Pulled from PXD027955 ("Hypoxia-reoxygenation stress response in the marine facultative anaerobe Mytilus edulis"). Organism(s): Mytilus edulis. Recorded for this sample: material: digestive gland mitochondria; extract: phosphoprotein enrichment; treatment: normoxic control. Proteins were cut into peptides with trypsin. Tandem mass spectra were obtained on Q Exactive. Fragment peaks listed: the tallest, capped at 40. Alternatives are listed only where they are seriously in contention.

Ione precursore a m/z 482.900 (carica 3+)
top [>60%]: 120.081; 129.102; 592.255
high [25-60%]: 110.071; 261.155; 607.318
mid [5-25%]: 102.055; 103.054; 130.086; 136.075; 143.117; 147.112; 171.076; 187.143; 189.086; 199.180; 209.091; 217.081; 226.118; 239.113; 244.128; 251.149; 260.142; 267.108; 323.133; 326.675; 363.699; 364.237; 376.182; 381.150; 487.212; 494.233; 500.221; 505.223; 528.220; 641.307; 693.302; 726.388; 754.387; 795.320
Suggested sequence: IIHEGGFTSEDNK (0.99)
Elemental formula: C62H95N17O23; Monoisotopic mass: 1445.6787 Da; Explained intensity: 81%; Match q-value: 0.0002; Source protein: GNAO (MEDL_18185, A0A8S3RAD4); Residues: 55-67; Protein's organism: Mytilus edulis; Order not fixed by the main ion series: I1-H3, E4-G6
Matched peaks:
m/z 102.06: imm E
m/z 110.07: imm H
m/z 120.08: imm F
m/z 129.10: y_1-H2O
m/z 130.09: y_1-NH3
m/z 147.11: y_1
m/z 171.08: TS-H2O internal
m/z 189.09: TS internal
m/z 199.18: a_2
m/z 217.08: SE internal
m/z 239.11: HE-CO internal
m/z 244.13: y_2-NH3
m/z 251.15: IH internal
m/z 261.16: y_2
m/z 267.11: HE internal
m/z 364.24: b_3
m/z 376.18: y_3
m/z 381.15: HEGG internal
m/z 487.21: y_4-H2O
m/z 505.22: y_4
m/z 592.26: y_5
m/z 607.32: b_6
m/z 693.30: y_6
m/z 726.39: a_7
m/z 754.39: b_7